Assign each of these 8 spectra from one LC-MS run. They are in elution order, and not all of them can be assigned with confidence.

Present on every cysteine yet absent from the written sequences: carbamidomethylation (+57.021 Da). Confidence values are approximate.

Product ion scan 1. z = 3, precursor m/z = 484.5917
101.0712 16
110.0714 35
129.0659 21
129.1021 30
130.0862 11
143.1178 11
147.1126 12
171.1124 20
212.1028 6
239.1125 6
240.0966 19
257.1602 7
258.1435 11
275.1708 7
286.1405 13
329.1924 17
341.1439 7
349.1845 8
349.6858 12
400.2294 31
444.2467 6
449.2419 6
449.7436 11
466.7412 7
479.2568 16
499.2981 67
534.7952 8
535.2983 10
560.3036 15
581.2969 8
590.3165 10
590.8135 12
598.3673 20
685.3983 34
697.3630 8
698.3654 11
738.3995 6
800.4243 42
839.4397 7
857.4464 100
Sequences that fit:
- QQQGLSLHGVEQK, 0.90
Mods: none
Calculated monoisotopic mass: 1450.7528 Da
Precursor error: +0.3 ppm
Matched intensity: 29%
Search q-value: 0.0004
Protein: XRE family transcriptional regulator (RAM_13950, A0A9R0U857)
Peak assignments: imm. H = 110.0714 | y1-H2O = 129.1021 | b2-NH3 = 240.0966 | a1 = 101.0712 | y5 = 560.3036 | internal GVE = 286.1405 | y1 = 147.1126 | y2-NH3 = 258.1435 | y1-NH3 = 130.0862 | y6 = 697.3630 | y6++ = 349.1845 | y2 = 275.1708 | y2-H2O = 257.1602 | b2-H2O = 239.1125 | y8++ = 449.2419

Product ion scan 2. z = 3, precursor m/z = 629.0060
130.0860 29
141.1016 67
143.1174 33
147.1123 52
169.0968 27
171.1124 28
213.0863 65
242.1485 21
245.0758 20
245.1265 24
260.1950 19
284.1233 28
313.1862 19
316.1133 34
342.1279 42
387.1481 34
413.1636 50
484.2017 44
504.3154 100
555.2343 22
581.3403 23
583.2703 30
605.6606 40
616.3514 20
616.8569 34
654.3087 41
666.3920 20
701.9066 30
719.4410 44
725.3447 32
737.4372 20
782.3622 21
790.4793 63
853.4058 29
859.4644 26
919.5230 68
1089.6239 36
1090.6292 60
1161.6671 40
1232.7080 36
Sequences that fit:
- APDEAAVAAGLEASKPFIK, 0.98
Mods: none
Calculated monoisotopic mass: 1883.9993 Da
Precursor error: -1.6 ppm
Matched intensity: 76%
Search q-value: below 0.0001
Protein: Polyribonucleotide nucleotidyltransferase (pnp, A0A9R0UBP2)
Peak assignments: y4 = 504.3154 | y8 = 919.5230 | a2 = 141.1016 | internal PD = 213.0863 | y7 = 790.4793 | y1 = 147.1123 | b4 = 413.1636 | b5 = 484.2017 | y6 = 719.4410 | internal PDE = 342.1279 | b7 = 654.3087 | y10 = 1089.6239 | internal DEA = 316.1133 | internal DEAA = 387.1481 | internal AV-CO = 143.1174 | b8 = 725.3447 | internal PDEAAV = 583.2703 | y1-NH3 = 130.0860 | b10 = 853.4058 | internal AV = 171.1124 | b3 = 284.1233 | b2 = 169.0968 | internal PF = 245.1265 | b6 = 555.2343 | internal AAV = 242.1485 | internal DE = 245.0758 | y12++ = 616.3514 | y2 = 260.1950 | internal SKP = 313.1862

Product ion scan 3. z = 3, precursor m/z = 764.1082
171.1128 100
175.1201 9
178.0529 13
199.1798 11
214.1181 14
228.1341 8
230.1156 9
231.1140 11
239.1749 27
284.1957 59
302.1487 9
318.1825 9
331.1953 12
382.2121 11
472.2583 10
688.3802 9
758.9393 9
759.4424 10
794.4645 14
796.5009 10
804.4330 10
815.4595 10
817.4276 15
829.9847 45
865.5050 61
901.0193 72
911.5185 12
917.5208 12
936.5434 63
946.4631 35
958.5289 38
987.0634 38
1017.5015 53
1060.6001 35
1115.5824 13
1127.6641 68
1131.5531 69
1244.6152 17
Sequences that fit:
- AVFTAAAAAIRPGGSLLVVGHSPK, 0.90
Mods: none
Calculated monoisotopic mass: 2289.2957 Da
Precursor error: +3.1 ppm
Matched intensity: 48%
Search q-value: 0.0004
Protein: Methyltransferase domain-containing protein (RAM_06735, A0A9R0U6Q4)
Peak assignments: b2 = 171.1128 | y19++ = 901.0193 | y20++ = 936.5434 | y18++ = 865.5050 | y17++ = 829.9847 | y21++ = 987.0634 | y22++ = 1060.6001 | internal AAA = 214.1181 | y16++ = 794.4645 | y3 = 331.1953 | b5-H2O = 472.2583 | y15++ M+1 = 759.4424 | y15++ = 758.9393 | b3 = 318.1825
Probable co-eluting peptide: VALLNAEEEVELAK [z=2] - b3 = 284.1957 | y6 = 688.3802 | y7 = 817.4276 | y8 = 946.4631 | y9 = 1017.5015 | y10 = 1131.5531

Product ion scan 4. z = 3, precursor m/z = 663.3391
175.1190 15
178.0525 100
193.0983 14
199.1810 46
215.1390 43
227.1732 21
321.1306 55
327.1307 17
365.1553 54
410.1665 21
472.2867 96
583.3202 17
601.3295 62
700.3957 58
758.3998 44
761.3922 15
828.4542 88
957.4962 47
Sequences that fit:
- ELPNDTVYVEGAVEPLSR, 0.90
Mods: none
Calculated monoisotopic mass: 1986.9898 Da
Precursor error: +2.8 ppm
Matched intensity: 55%
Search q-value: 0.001
Protein: Bifunctional aldehyde dehydrogenase/enoyl-CoA hydratase (RAM_07940, A0A9R0U6Z7)
Peak assignments: y4 = 472.2867 | y8 = 828.4542 | y5 = 601.3295 | y6 = 700.3957 | y9 = 957.4962 | a2 = 215.1390 | y5-H2O = 583.3202 | internal PND = 327.1307 | y1 = 175.1190

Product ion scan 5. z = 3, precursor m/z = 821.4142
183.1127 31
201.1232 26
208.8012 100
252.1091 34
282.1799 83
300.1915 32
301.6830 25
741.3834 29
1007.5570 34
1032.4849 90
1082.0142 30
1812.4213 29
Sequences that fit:
- VTVVSVQDWADDAVHVSEQHLK, 0.60
Peak assignments: y18++ = 1032.4849 | b3-H2O = 282.1799 | b3 = 300.1915 | b2-H2O = 183.1127 | y19++ = 1082.0142 | y6 = 741.3834 | b2 = 201.1232

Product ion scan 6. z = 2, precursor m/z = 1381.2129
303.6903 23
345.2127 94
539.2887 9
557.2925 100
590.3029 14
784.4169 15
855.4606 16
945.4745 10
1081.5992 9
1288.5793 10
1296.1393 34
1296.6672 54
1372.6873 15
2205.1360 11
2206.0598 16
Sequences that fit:
- GLPQGHGLNAATGVYEDLLAAGVPDPTK, 0.90
Mods: none
Calculated monoisotopic mass: 2760.4083 Da
Precursor error: +1.1 ppm
Matched intensity: 74%
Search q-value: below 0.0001
Protein: Chaperonin GroEL (groEL, A0A9R0UDX7)
Peak assignments: y5 = 557.2925 | y3 = 345.2127 | y26++ = 1296.1393 | y9 = 855.4606 | p-NH3++ = 1372.6873 | y8 = 784.4169 | b6 = 590.3029 | b23 = 2205.1360 | b10 = 945.4745 | y5-H2O = 539.2887

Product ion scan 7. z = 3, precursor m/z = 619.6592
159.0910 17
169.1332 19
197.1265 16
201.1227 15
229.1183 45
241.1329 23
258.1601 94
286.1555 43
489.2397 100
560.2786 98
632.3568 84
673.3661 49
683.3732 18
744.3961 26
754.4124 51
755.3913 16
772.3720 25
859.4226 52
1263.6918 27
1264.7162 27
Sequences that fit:
- VEEITAELLDALAGQER, 0.90
Mods: none
Calculated monoisotopic mass: 1855.9527 Da
Precursor error: +1.6 ppm
Matched intensity: 54%
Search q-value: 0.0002
Protein: Cytochrome P450 (RAM_11270, A0A9R0NU84)
Peak assignments: y4 = 489.2397 | y5 = 560.2786 | y8 = 859.4226 | y6 = 673.3661 | b2 = 229.1183 | y2-H2O = 286.1555 | y7 = 744.3961 | b7 = 772.3720 | a2 = 201.1227

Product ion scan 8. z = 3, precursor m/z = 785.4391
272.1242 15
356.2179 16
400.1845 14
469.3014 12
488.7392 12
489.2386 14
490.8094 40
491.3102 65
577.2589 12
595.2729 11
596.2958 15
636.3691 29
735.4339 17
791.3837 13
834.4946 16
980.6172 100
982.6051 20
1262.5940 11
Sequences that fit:
- EPAPEAPVQGVDALPPGSALLVVK, 0.60
Peak assignments: y10 = 980.6172 | y10++ = 490.8094 | internal GVD = 272.1242 | internal QGVD = 400.1845 | b8 = 791.3837 | b6-H2O = 577.2589 | b6 = 595.2729

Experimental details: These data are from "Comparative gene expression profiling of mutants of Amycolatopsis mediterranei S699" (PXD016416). Sample source (organism): Amycolatopsis mediterranei S699. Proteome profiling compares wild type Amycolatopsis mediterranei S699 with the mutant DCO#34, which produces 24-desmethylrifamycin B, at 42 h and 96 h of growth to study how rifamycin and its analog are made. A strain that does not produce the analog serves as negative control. Cells lysed in SDS/DTT buffer with heat-freeze cycles and bead beating, acetone/TCA precipitation, trypsin digestion (in-solution or in-gel), nanoLC C18 reversed-phase with data-dependent MS/MS on an Orbitrap. Recorded for this sample: material: cells. Proteins were subjected to digestion with trypsin. What were the spectra measured on? Q Exactive.